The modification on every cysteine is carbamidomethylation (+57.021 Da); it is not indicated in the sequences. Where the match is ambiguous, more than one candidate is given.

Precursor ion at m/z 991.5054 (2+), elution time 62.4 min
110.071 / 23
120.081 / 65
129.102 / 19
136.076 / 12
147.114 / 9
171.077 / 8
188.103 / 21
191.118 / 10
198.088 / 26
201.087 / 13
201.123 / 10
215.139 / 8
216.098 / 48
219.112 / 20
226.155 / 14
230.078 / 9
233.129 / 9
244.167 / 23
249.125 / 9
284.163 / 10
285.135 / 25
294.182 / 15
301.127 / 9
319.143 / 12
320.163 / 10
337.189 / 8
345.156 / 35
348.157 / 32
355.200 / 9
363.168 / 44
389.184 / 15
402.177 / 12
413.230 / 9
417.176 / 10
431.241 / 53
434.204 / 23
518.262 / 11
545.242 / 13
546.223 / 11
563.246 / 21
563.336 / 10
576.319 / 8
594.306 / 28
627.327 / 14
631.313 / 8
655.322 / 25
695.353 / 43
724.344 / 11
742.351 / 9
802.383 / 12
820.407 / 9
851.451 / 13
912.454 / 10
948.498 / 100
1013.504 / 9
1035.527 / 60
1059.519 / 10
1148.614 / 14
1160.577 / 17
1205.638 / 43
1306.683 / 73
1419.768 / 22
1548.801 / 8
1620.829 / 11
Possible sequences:
* NTFAEITGLSPGVTYHFK (99%)
Modified residues: none
Calculated mass: 1980.9945 Da
Error: +0.9 ppm
Intensity explained: 80%
From protein: Fibronectin (FN1, A0A6J2CJR6)
Location: 960-977
Observed mass: 1980.996 Da
Order not shown by the fragments: N1-T2, G12-V13
Ions assigned:
110.071 / 23 "imm H"
120.081 / 65 "imm F"
129.102 / 19 "y1-H2O"
136.076 / 12 "imm Y"
147.114 / 9 "y1"
171.077 / 8 "?"
188.103 / 21 "a2"
191.118 / 10 "internal FA-CO"
198.088 / 26 "b2-H2O"
201.087 / 13 "internal AE"
201.123 / 10 "internal LS"
215.139 / 8 "internal IT"
216.098 / 48 "b2"
219.112 / 20 "internal FA"
226.155 / 14 "?"
230.078 / 9 "?"
233.129 / 9 "?"
244.167 / 23 "?"
249.125 / 9 "internal TF"
284.163 / 10 "?"
285.135 / 25 "internal HF"
294.182 / 15 "y2"
301.127 / 9 "?"
319.143 / 12 "?"
320.163 / 10 "internal TFA"
337.189 / 8 "?"
345.156 / 35 "b3-H2O"
348.157 / 32 "internal FAE"
355.200 / 9 "internal GLSP"
363.168 / 44 "b3"
389.184 / 15 "?"
402.177 / 12 "internal TYH"
413.230 / 9 "y3-H2O"
417.176 / 10 "b4-NH3"
431.241 / 53 "y3"
434.204 / 23 "b4"
518.262 / 11 "internal PGVTY"
545.242 / 13 "b5-H2O"
546.223 / 11 "b5-NH3"
563.246 / 21 "b5"
563.336 / 10 "?"
576.319 / 8 "?"
594.306 / 28 "y4"
627.327 / 14 "?"
631.313 / 8 "?"
655.322 / 25 "internal PGVTYH"
695.353 / 43 "y5"
724.344 / 11 "?"
742.351 / 9 "?"
802.383 / 12 "?"
820.407 / 9 "?"
851.451 / 13 "y7"
912.454 / 10 "?"
948.498 / 100 "y8"
1013.504 / 9 "?"
1035.527 / 60 "y9"
1059.519 / 10 "?"
1148.614 / 14 "y10"
1160.577 / 17 "?"
1205.638 / 43 "y11"
1306.683 / 73 "y12"
1419.768 / 22 "y13"
1548.801 / 8 "y14"
1620.829 / 11 "?"

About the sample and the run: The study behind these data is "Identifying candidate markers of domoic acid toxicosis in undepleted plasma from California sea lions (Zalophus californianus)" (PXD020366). Sample source (organism): Zalophus californianus. Experimental condition: material: plasma, undepleted. enzyme=trypsin. Acquisition was done on Orbitrap Fusion Lumos.